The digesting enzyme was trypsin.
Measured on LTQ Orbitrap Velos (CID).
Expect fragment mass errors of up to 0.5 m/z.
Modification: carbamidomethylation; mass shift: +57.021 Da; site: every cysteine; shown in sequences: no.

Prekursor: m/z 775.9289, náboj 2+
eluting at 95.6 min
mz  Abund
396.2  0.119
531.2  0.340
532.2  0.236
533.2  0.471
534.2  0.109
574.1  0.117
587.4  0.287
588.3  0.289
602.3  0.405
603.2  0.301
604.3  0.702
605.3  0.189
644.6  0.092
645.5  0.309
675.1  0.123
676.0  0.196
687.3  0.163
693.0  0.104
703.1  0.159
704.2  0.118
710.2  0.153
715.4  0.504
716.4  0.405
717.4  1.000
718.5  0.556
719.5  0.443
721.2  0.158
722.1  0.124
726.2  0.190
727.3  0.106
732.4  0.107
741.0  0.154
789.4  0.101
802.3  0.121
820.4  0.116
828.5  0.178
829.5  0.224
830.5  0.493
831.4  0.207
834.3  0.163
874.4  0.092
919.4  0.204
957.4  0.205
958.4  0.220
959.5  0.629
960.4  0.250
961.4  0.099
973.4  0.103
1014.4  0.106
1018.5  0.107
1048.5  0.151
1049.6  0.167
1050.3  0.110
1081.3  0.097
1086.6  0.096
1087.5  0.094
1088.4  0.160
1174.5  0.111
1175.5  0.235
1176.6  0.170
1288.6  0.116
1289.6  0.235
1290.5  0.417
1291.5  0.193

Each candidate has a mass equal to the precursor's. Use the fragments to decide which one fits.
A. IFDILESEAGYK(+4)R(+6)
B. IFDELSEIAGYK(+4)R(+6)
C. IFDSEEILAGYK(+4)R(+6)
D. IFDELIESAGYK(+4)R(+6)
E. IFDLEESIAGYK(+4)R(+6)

Candidate C. Matches among the b and y ions: 11 for A, 10 for B, 14 for C, 9 for D and 11 for E.

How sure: 99%
Matched peaks:
| m/z | ion |
|---|---|
| 533.2 | y4 |
| 534.2 | y4 isotope |
| 574.1 | b5-H2O |
| 588.3 | y10 2+ |
| 604.3 | y5 |
| 605.3 | y5 isotope |
| 703.1 | b6-H2O |
| 717.4 | y6 |
| 718.5 | y6 isotope |
| 721.2 | b6 |
| 830.5 | y7 |
| 831.4 | y7 isotope |
| 834.3 | b7 |
| 959.5 | y8 |
| 960.4 | y8 isotope |
| 1018.5 | b9 |
| 1088.4 | y9 |
| 1175.5 | y10 |
| 1176.6 | y10 isotope |
| 1290.5 | y11 |
| 1291.5 | y11 isotope |